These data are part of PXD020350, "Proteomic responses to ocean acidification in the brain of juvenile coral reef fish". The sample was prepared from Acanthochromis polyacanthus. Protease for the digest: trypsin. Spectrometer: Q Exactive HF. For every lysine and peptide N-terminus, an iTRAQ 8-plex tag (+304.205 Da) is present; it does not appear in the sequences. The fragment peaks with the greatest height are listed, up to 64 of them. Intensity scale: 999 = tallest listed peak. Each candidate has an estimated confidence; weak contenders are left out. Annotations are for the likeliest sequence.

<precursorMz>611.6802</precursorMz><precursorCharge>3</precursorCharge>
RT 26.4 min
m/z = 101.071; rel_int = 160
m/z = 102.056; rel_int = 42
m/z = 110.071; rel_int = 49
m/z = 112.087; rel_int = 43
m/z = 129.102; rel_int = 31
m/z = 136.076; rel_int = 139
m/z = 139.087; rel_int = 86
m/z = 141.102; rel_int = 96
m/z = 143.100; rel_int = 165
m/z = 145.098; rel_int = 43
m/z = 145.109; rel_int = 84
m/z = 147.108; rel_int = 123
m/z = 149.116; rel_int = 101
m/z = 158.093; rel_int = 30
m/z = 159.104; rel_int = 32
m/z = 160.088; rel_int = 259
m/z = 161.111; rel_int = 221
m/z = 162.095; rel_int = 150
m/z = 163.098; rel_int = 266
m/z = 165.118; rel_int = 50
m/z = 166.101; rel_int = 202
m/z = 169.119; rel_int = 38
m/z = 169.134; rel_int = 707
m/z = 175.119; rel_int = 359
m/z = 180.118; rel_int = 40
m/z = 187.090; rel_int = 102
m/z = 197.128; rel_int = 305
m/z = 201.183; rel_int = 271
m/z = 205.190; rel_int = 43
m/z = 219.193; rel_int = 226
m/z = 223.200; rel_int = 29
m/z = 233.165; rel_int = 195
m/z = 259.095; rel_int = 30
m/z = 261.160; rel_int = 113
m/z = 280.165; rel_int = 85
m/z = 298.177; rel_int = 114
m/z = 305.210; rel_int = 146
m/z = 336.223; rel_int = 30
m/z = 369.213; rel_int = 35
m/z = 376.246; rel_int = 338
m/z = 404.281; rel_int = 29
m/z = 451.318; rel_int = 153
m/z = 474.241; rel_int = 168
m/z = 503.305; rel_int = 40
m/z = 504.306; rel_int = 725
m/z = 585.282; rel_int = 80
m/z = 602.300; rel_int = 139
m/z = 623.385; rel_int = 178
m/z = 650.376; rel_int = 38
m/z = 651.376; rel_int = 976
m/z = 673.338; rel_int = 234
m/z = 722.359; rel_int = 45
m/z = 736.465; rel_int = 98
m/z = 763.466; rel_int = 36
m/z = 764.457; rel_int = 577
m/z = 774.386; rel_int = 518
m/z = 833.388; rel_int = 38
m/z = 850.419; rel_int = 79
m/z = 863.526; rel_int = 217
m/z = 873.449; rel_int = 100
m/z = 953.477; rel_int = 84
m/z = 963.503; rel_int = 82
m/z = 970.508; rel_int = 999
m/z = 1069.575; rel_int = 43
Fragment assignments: 175.119 (y1) | 474.241 (y4) | 602.300 (y5) | 673.338 (y6) | 774.386 (y7) | 873.449 (y8) | 970.508 (y9) | 1069.575 (y10) | 376.246 (b1) | 504.306 (b2) | 651.376 (b3) | 764.457 (b4) | 863.526 (b5) | 158.093 (y1-NH3) | 585.282 (y5-NH3) | 953.477 (y9-NH3) | 623.385 (a3) | 736.465 (a4) | 169.134 (internal VP-CO) | 197.128 (internal VP) | 233.165 (internal FL-CO) | 261.160 (internal FL) | 280.165 (internal PVT-H2O) | 298.177 (internal PVT) | 369.213 (internal PVTA) | 101.071 (Q immonium) | 112.087 (R-NH3 immonium) | 305.210 (whole tag)
What it could be: {"AQFLVPVTAQGQNR": 0.99}
Modified residues: only the fixed ones
Molecular formula: C74[13C]7H133N24[15N]O23
Calculated monoisotopic mass: 1832.0211 Da
Mass error: -1.3 ppm
From protein: SUMO-activating enzyme subunit 1 (A0A3Q1GMN0)
Taxon: Acanthochromis polyacanthus
Neutral mass: 1832.019 Da
Order taken from the database: G11-N13